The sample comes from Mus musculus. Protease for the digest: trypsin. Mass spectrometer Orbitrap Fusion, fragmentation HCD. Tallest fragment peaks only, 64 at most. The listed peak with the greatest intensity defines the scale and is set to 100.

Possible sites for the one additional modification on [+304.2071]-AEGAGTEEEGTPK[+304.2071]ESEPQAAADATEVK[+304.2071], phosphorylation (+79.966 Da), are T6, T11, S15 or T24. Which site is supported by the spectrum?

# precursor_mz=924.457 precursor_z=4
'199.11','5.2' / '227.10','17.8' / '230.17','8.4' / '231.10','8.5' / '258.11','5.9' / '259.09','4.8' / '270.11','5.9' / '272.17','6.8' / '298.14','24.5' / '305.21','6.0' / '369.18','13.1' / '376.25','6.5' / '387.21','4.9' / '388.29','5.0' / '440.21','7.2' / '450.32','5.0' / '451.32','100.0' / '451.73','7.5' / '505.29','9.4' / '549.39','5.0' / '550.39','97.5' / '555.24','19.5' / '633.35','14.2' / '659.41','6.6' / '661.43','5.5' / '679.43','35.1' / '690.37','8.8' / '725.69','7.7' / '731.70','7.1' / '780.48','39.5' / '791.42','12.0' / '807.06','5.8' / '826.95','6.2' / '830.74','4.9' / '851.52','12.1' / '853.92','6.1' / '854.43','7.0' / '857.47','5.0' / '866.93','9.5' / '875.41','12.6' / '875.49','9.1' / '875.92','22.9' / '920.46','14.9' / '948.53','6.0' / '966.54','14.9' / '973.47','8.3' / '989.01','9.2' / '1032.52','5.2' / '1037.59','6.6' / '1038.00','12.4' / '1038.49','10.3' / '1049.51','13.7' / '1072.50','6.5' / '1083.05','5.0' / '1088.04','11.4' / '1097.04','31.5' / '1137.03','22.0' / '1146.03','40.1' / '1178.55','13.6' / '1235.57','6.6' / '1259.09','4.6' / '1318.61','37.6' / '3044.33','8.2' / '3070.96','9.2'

The site that agrees with b(13)++ at 973.47 and b(14)++ at 1038.00 is T11 and not S15. The ion evidence from b(7) at 920.46, b(8) at 1049.51 and b(9) at 1178.55 matches a modified T11 and not a modification on T6. When tested against y(4) at 780.48, y(6) at 966.54 and b(16)++ at 1146.03, the placement at T11 holds and the placement at T24 does not. Site assignment: T11 ([+304.2071]-AEGAGTEEEGT[+79.9663]PK[+304.2071]ESEPQAAADATEVK[+304.2071]).

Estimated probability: 99%
Peak labels: 199.11 internal EP-CO | 227.10 internal EP | 231.10 internal TE | 258.11 internal EGA | 259.09 internal EE | 305.21 cleaved tag | 376.25 b(1) | 451.32 y(1) | 505.29 b(2) | 550.39 y(2) | 633.35 b(4) | 659.41 internal PK[+304.2071]E | 661.43 y(3)-H2O | 679.43 y(3) | 690.37 b(5) | 780.48 y(4) | 791.42 b(6) | 851.52 y(5) | 866.93 y(14)-NH3++ | 920.46 b(7) | 948.53 y(6)-H2O | 966.54 y(6) | 973.47 b(13)++ | 989.01 b(14)-H3PO4++ | 1032.52 b(15)-H3PO4++ | 1038.00 b(14)++ | 1049.51 b(8) | 1072.50 b(15)-H2O++ | 1097.04 b(16)-H3PO4++ | 1137.03 b(16)-H2O++ | 1146.03 b(16)++ | 1178.55 b(9) | 1235.57 b(10) | 1318.61 b(11)-H3PO4